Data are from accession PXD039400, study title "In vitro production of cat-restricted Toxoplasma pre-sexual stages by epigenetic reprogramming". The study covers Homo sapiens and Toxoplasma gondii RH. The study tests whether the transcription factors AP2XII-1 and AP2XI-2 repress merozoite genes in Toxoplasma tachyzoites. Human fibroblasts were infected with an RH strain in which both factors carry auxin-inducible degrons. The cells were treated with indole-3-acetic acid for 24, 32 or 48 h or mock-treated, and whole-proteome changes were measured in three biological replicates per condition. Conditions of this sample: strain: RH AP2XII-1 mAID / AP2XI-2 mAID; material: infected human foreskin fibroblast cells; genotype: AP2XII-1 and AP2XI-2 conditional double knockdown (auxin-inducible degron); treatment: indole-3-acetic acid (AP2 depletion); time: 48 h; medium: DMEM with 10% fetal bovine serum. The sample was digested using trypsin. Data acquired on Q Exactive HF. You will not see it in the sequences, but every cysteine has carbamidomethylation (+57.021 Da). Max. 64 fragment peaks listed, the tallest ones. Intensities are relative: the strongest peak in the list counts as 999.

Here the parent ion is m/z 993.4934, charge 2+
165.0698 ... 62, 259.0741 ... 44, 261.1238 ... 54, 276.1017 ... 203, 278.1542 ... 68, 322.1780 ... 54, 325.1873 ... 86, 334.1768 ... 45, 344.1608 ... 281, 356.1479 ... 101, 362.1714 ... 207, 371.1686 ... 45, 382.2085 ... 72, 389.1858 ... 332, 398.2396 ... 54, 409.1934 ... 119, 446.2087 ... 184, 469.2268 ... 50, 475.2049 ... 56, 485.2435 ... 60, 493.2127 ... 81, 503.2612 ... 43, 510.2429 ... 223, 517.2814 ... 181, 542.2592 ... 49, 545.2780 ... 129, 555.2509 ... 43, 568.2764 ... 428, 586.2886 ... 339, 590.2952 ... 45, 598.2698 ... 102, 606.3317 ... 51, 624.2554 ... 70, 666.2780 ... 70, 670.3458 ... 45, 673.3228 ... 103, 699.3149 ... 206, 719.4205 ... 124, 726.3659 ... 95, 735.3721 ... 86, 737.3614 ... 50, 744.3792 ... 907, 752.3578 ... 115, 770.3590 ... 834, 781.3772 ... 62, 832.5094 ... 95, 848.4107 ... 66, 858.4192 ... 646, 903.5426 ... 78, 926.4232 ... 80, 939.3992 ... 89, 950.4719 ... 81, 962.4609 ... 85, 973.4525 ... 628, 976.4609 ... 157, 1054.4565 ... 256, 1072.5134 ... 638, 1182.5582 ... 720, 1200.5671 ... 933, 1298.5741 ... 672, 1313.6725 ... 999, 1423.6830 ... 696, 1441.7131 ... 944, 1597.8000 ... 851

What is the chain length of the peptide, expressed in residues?
17 amino acid residues.

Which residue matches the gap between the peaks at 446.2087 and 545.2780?
The separation is 99.0693, consistent with valine (V) at residue mass 99.0684.

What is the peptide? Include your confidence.
M[Oxidation]QLGVQIQVDNPEELEK - 0.90

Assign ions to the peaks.
744.3792 y6+
858.4192 y7+
973.4525 y8+
1072.5134 y9+
1200.5671 y10+
1313.6725 y11+
1441.7131 y12+
1597.8000 y14+
276.1017 b2+
389.1858 b3+
446.2087 b4+
545.2780 b5+
673.3228 b6+
726.3659 y6-H2O+
1182.5582 y10-H2O+
1423.6830 y12-H2O+
259.0741 b2-NH3+
325.1873 b3-CH4SO+
371.1686 b3-H2O+
382.2085 b4-CH4SO+
517.2814 a5+
356.1479 int. PEE
398.2396 int. QLGV
469.2268 int. PEEL
598.2698 int. PEELE

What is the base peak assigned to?
The identity of the m/z 1313.6725 peak is y11+: the last 11 residues (IQVDNPEELEK), charge 1+.

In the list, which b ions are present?
b2, b3, b4, b5 and b6.

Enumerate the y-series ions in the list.
y6, y7, y8, y9, y10, y11, y12 and y14.